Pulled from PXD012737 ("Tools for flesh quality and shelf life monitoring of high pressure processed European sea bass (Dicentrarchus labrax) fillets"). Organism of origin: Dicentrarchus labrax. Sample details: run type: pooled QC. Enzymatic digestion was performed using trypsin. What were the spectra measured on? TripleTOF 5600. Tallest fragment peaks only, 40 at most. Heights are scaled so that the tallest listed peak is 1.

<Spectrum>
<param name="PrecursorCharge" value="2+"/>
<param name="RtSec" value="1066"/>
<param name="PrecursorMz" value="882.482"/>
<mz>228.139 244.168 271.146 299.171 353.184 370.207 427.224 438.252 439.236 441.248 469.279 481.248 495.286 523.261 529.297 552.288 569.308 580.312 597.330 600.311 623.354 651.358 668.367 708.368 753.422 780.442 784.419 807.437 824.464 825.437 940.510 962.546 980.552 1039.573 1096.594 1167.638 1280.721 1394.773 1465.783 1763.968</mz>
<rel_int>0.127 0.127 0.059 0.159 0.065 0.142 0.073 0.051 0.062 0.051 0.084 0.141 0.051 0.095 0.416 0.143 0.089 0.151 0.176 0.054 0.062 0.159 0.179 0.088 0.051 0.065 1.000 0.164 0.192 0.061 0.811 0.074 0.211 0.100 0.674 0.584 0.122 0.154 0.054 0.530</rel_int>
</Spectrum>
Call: VQAANLAGVGVPSAPSTPK - 99%
PTMs: none
Chemical formula: C77H130N22O25
Matched intensity: 83%
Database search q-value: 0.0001
Protein's organism: Dicentrarchus labrax
Assigned peaks: y8 784.419, y10 940.510, y12 1096.594, y13 1167.638, parent 1763.968, y5 529.297, b11 980.552, b9 824.464, b7 668.367, b6 597.330, b9-NH3 807.437, b3 299.171, b7-NH3 651.358, y15 1394.773, b6-NH3 580.312, b4 370.207, y2 244.168, y14 1280.721, y11 1039.573, b8-NH3 708.368, b11-H2O 962.546, b4-NH3 353.184, y16 1465.783